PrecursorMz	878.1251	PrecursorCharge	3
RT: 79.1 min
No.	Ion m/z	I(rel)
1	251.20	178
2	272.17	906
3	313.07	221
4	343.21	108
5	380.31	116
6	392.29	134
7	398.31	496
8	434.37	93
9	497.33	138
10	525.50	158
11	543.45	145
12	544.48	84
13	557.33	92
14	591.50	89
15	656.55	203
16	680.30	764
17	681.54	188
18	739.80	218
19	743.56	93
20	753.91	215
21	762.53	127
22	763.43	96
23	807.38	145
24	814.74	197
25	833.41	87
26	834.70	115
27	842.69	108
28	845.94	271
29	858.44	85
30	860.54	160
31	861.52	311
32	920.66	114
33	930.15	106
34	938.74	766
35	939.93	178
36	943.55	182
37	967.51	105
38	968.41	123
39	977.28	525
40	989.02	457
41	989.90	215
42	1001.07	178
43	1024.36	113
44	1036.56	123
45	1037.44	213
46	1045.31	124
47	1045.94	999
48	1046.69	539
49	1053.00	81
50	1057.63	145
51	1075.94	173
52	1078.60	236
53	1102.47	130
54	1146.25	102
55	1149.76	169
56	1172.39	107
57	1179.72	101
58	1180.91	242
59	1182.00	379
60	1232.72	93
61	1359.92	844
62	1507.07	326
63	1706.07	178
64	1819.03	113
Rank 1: VDQSILTGESVSVIK[Carbamyl]HTDPVPDPR
Estimated probability: 25%
Not ruled out: something else - 75%
Peak identities:
272.17: y2
680.30: y6
398.31: y7 2+
845.94: y15 2+
1819.03: y16
938.74: y17 2+
989.02: y18 2+
1045.94: y19 2+
1102.47: y20 2+
343.21: b3
543.45: b5
656.55: b6
943.55: b9
977.28: b18 2+
1036.56: y19-H2O 2+
1172.39: b22-H2O 2+
743.56: y13-H2O 2+ or b21-H2O 3+

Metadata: The sample material stems from Mus musculus. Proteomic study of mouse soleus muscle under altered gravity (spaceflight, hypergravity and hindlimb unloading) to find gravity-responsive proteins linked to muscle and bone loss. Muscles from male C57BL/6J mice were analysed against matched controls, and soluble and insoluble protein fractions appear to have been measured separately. Enzymatic digestion was performed using trypsin. The fragmentation method was CID, and the measurements were made on LTQ Orbitrap Elite. Fragment m/z values are accurate only to about 0.5.